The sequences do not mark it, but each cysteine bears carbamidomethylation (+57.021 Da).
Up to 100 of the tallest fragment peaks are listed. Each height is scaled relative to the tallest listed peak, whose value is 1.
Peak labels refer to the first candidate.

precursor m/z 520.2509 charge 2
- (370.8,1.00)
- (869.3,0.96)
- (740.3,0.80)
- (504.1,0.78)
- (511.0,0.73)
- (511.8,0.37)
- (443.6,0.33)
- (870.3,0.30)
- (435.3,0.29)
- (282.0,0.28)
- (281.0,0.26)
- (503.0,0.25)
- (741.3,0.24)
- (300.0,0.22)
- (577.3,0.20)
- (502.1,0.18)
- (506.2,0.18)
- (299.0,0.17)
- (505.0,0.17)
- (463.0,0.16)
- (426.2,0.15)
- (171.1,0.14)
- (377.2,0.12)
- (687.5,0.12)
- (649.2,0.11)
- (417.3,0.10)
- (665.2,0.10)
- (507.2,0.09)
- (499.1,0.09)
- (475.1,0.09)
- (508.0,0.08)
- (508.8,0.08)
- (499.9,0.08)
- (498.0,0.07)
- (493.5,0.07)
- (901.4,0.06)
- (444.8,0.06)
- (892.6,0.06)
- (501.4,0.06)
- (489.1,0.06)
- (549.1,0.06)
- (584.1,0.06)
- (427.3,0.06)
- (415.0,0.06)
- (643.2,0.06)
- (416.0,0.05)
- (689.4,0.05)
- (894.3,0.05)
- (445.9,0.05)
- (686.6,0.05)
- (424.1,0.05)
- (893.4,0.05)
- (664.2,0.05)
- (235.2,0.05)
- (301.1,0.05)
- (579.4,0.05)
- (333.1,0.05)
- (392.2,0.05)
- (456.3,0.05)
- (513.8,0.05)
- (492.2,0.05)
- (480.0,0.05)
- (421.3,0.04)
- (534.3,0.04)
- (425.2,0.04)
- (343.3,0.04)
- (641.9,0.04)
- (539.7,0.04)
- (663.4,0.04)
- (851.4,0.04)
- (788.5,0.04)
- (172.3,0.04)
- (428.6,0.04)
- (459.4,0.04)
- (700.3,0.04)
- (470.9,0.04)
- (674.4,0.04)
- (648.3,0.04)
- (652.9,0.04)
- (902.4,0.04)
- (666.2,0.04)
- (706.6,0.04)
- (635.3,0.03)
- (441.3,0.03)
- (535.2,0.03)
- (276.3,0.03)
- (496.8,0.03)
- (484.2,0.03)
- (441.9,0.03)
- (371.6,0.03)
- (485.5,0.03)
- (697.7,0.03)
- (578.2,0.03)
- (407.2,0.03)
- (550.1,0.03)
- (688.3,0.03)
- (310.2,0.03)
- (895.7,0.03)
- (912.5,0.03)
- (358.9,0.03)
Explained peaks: 171.1 is b2; 282.0 is b3-18; 300.0 is b3; 370.8 is y6(2+); 377.2 is y3; 426.2 is y7-18(2+); 435.3 is y7(2+); 506.2 is y4; 511.0 is precursor-18(2+); 577.3 is y5; 578.2 is y5 13C; 740.3 is y6; 741.3 is y6 13C; 869.3 is y7; 870.3 is y7 13C; 893.4 is b8
Ranked matches:
1. GIEYAETEK | 0.99
Mods: none
Theoretical neutral mass: 1038.4870 Da
Mass error: +0.3 ppm
Explained intensity: 47%
Protein: Uncharacterized protein (KP509_03G026300, A0A8T2V4Z3)
Residues: 273-281
Organism: Ceratopteris richardii
Neutral mass: 1038.487 Da
Residues whose order the peaks leave open: G1-I2, T7-E8

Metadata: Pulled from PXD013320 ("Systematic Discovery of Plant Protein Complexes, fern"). Organism: Ceratopteris richardii. Sample conditions: run type: fraction series; material: frond extract; extract: native extract, size exclusion chromatography. Proteolytic enzyme: trypsin. The measurements were made on Orbitrap Fusion. The fragment scans are low resolution (about ±0.5 m/z).